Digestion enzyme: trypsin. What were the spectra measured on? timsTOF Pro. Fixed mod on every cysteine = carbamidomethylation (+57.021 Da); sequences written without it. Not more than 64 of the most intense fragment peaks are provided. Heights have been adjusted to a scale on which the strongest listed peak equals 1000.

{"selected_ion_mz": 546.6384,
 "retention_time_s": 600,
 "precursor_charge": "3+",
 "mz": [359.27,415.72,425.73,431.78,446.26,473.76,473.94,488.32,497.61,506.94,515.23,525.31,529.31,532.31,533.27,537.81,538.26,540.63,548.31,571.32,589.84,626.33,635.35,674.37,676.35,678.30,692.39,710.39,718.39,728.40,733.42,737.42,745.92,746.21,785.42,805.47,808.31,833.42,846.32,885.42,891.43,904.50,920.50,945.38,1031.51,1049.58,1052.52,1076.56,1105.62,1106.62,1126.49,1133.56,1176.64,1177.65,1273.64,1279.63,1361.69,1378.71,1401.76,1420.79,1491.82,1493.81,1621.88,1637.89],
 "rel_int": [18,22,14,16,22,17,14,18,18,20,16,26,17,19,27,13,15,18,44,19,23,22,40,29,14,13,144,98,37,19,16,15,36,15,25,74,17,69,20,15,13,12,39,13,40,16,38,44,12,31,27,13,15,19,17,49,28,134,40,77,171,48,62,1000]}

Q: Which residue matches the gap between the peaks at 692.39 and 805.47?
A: The observed gap, 113.08, agrees with the residue mass of leucine or isoleucine (L/I), 113.08.

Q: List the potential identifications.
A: FADKAGKDLGFEVIK
Chance of being right: 99%

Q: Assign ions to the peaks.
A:
1637.89 prec
692.39 y6
1378.71 b13
710.39 y13++
805.47 y7
833.42 b8
1279.63 b12
1401.76 y13-H2O
920.50 y8
718.39 b7
745.92 y14++
1361.69 b13-NH3
533.27 b5
1177.65 y11 13C
359.27 y3
488.32 y4
497.61 y14+++
540.63 prec-H2O+++
473.76 b9++
1176.64 y11
1133.56 b11-NH3
1105.62 y10